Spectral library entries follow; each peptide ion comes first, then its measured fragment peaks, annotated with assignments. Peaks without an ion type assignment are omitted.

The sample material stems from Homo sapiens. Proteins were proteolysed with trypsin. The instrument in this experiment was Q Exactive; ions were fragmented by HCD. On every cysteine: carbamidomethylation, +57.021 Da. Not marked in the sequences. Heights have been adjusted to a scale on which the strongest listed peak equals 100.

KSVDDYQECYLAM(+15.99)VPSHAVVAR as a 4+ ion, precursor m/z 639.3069
110.072|13 "H immonium"
133.043|26 "C(cam) immonium"
136.076|100 "Y immonium"
175.119|18 "y1"
318.147|9 "internal-AM(+15.99)V"
326.698|6 "y6++"
332.164|14 "internal-LAM(+15.99)"
345.225|6 "y3"
418.740|27 "y8++"
430.229|9 "b4"
444.291|6 "y4"
468.276|10 "y9++"
515.331|8 "y5"
541.792|9 "y10++"
545.248|18 "b5"
577.311|32 "y11++"
633.853|21 "y12++"
708.317|18 "b6"
715.387|10 "y13++"
739.415|7 "y7"
836.481|95 "y8"
935.543|18 "y9"
965.418|10 "b8"
1125.443|7 "b9"
Confidence in the match: 99%

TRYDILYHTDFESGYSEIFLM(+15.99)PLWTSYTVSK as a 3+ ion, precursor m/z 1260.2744
110.072|11 "H immonium"
120.081|8 "F immonium"
129.102|10 "y1-H2O"
136.076|9 "Y immonium"
147.113|7 "y1"
234.145|22 "y2"
333.213|7 "y3"
434.261|14 "y4"
536.247|23 "b4"
597.324|7 "y5"
639.808|14 "b10++"
649.329|12 "b5"
684.356|16 "y6"
713.344|6 "b11++"
762.415|23 "b6"
777.865|16 "b12++"
785.402|26 "y7"
812.374|6 "b13-H2O++"
821.380|9 "b13++"
840.884|8 "b14-H2O++"
849.891|11 "b14++"
850.394|16 "b14++ iso1"
925.476|41 "b7"
931.422|15 "b15++"
965.934|10 "b16-H2O++"
971.483|22 "y8"
974.937|9 "b16++"
975.438|13 "b16++ iso1"
1030.456|27 "b17-H2O++"
1039.461|66 "b17++"
1062.536|21 "b8"
1086.996|7 "b18-H2O++"
1096.002|43 "b18++"
1169.537|35 "b19++"
1181.619|100 "y10"
1226.084|21 "b20++"
1264.661|15 "y11-CH4SO"
1278.613|15 "b10"
1291.087|8 "b21-NH3++"
1328.655|24 "y11"
1377.744|9 "y12-CH4SO"
1441.744|13 "y12"
1524.813|13 "y13-CH4SO"
1554.719|8 "b12"
1588.812|14 "y13"
Confidence in the match: 99%

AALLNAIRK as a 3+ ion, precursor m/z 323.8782
115.087|59 "a2"
129.102|26 "y1-H2O"
130.086|9 "y1-NH3"
143.082|21 "b2"
147.113|12 "y1"
157.134|43 "internal-AL-CO"
158.093|6 "internal-NA-CO"
185.129|21 "internal-AL"
186.087|3 "internal-NA"
199.181|54 "internal-LL-CO"
227.175|14 "internal-LL"
228.134|6 "internal-LN"
256.166|3 "b3"
286.188|5 "y2-NH3"
299.171|4 "internal-LNA"
301.193|7 "y5++"
303.214|6 "y2"
349.221|4 "y6-NH3++"
357.734|24 "y6++"
414.277|9 "y7++"
416.302|10 "y3"
449.796|4 "y8++"
455.274|3 "internal-NAIR"
487.336|30 "y4"
584.353|17 "y5-NH3"
601.378|100 "y5"
697.438|7 "y6-NH3"
714.463|42 "y6"
Confidence in the match: 99%

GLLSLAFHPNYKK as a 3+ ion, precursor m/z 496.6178
110.072|25 "H immonium"
120.081|53 "F immonium"
129.102|54 "y1-H2O"
130.086|14 "y1-NH3"
136.076|11 "Y immonium"
143.118|97 "a2"
147.113|29 "y1"
171.113|28 "b2"
173.128|100 "internal-LS-CO"
183.112|5 "internal-LS-H2O"
201.124|31 "internal-LS"
212.103|6 "internal-PN"
272.162|10 "internal-SLA"
285.134|6 "internal-FH"
375.166|5 "internal-PNY"
393.717|6 "y6++"
467.250|5 "y7++"
502.767|10 "y8++"
503.264|11 "internal-PNYK"
559.312|7 "y9++"
602.828|20 "y10++"
649.366|33 "y5"
659.372|12 "y11++"
786.424|12 "y6"
933.496|6 "y7"
1004.528|8 "y8"
Confidence in the match: 99%

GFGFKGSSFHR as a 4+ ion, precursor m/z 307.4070
110.072|6 "H immonium"
117.065|1 "internal-GS-CO"
120.081|100 "F immonium"
145.061|2 "internal-GS"
156.592|4 "y2++"
158.092|1 "y1-NH3"
175.119|16 "y1"
177.102|27 "a2"
186.124|2 "internal-KG"
205.097|3 "b2"
230.127|4 "y3++"
285.136|1 "internal-FH"
294.167|1 "y2-H2O"
295.151|1 "y2-NH3"
312.177|15 "y2"
322.502|3 "y8+++"
341.510|5 "y9+++"
400.711|1 "y7-H2O++"
459.246|10 "y3"
Confidence in the match: 98%

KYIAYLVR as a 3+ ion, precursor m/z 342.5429
136.076|100 "Y immonium"
158.092|6 "y1-NH3"
175.119|36 "y1"
185.165|7 "internal-LV-CO"
194.140|2 "y3++"
213.159|4 "internal-LV"
249.159|7 "internal-YI-CO"
257.160|7 "y2-NH3"
264.172|3 "a2"
274.157|3 "b2-H2O"
274.187|46 "y2"
275.140|3 "b2-NH3"
277.155|4 "internal-YI"
292.168|2 "b2"
348.194|3 "internal-YIA"
377.257|2 "a3"
387.273|41 "y3"
405.249|9 "b3"
448.291|5 "a4"
458.281|3 "b4-H2O"
476.287|19 "b4"
550.335|12 "y4"
639.350|7 "b5"
Confidence in the match: 99%